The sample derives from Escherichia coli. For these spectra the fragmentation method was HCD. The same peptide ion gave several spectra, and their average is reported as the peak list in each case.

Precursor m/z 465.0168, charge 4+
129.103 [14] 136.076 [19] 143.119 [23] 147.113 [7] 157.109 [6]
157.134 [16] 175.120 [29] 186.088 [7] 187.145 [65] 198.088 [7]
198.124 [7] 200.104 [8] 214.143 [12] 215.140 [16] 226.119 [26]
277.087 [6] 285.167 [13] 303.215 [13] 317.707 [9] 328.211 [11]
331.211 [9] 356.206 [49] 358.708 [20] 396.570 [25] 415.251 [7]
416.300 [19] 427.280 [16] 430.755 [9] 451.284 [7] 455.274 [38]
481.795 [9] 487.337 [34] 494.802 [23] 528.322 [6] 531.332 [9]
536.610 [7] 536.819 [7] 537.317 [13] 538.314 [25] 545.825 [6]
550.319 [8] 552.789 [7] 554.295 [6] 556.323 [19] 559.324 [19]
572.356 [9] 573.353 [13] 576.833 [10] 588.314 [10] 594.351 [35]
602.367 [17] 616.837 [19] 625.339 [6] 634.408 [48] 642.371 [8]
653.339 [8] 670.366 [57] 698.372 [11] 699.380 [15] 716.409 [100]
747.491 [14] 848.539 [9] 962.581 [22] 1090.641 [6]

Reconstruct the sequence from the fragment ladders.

Precursor m/z = 465.0168, charge = 4+, neutral mass = 1856.038 Da.

Start at 19.018 (water plus a proton) and follow the y series from the C-terminus:
y1 175.120: +156.102 = R
y2 303.215: +128.095 = K
y3 416.300: +113.085 = L/I
y4 487.337: +71.037 = A
y5 634.408: +147.071 = F
y6 747.491: +113.083 = L/I
y7 848.539: +101.048 = T
y8 962.581: +114.042 = N
y9 1090.641: +128.060 = Q
End of the y ladder to MH+: 766.40 = an open gap

The b ladder begins at 1.007 (a proton) and is read from the N-terminus:
b2 285.167: +284.160 = a mass that would fit Q + R
b3 356.206: +71.039 = A
b4 455.274: +99.068 = V
b5 556.323: +101.049 = T
b6 670.366: +114.043 = N

The complement of y 1090.641 lies 97.05 from b 670.366: P

From these steps alone: {284.160}AVTNPQNTLFALKR. Mass does not tell L from I, so L stands for either.

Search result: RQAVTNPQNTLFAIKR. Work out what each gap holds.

284.160 = RQ (calculated 284.160)
Its calculated mass is 1856.038 Da, and the precursor gives 1856.038.

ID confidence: 99%
What each peak is: {"175.120": "y1", "303.215": "y2", "416.300": "y3", "487.337": "y4", "634.408": "y5", "317.707": "y5(2+)", "747.491": "y6", "848.539": "y7", "962.581": "y8", "481.795": "y8(2+)", "1090.641": "y9", "545.825": "y9(2+)", "594.351": "y10(2+)", "396.570": "y10(3+)", "285.167": "b2", "356.206": "b3", "455.274": "b4", "556.323": "b5", "670.366": "b6", "157.109": "y1-H2O", "536.819": "y9-H2O(2+)", "537.317": "y9-NH3(2+)", "642.371": "y11-H2O(2+)", "538.314": "b5-H2O", "653.339": "b6-NH3", "328.211": "a3", "427.280": "a4", "528.322": "a5", "187.145": "int. TL-CO", "198.124": "int. PQ-CO", "200.104": "int. QA", "215.140": "int. TL", "226.119": "int. PQ", "554.295": "int. PQNTL"}